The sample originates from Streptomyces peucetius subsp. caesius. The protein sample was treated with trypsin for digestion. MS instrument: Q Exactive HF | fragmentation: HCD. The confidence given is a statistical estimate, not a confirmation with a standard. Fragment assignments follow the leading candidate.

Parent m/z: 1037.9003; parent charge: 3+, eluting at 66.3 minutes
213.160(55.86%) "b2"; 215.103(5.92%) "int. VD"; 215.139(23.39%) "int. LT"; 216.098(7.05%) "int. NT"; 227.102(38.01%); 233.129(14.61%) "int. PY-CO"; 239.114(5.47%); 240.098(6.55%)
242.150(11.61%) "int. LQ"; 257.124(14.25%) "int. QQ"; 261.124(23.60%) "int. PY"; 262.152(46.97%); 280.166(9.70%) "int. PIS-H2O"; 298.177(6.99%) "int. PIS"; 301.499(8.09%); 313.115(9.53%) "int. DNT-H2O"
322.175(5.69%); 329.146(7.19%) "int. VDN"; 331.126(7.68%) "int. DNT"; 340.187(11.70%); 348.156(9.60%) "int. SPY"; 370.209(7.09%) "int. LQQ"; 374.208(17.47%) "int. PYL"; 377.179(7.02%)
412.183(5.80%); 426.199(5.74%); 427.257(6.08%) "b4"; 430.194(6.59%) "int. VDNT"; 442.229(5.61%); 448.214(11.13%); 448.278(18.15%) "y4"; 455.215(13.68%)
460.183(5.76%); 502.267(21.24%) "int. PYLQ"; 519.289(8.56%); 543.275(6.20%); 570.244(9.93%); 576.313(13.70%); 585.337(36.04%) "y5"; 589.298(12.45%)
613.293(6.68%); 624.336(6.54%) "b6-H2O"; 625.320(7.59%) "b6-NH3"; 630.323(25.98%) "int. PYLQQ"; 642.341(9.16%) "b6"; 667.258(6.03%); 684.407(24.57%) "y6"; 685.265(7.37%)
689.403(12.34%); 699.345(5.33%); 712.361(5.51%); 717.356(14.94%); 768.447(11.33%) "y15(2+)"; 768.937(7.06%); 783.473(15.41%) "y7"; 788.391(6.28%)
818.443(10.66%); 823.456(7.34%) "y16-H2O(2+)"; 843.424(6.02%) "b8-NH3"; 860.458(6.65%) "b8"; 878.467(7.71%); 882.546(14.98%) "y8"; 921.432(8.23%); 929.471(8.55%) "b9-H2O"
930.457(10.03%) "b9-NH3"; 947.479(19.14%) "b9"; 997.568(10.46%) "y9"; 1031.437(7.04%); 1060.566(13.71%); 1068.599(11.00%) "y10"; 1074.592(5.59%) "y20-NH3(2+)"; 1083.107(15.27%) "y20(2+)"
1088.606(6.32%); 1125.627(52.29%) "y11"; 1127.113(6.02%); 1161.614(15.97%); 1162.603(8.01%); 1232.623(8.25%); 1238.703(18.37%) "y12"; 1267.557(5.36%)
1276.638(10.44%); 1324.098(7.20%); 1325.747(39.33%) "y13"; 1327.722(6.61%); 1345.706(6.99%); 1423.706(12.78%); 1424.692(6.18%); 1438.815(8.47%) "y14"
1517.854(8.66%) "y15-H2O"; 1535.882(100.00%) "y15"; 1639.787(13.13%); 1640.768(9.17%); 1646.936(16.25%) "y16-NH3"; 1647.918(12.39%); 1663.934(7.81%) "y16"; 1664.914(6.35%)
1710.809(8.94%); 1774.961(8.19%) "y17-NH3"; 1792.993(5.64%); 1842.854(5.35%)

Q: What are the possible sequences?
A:
  LVVDNTFASPYLQQPISLGADVVVHSLTK (prob. 99%)

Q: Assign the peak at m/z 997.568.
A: The peak at m/z 997.568 comes from y9, that is, the last 9 residues (DVVVHSLTK), charge 1+.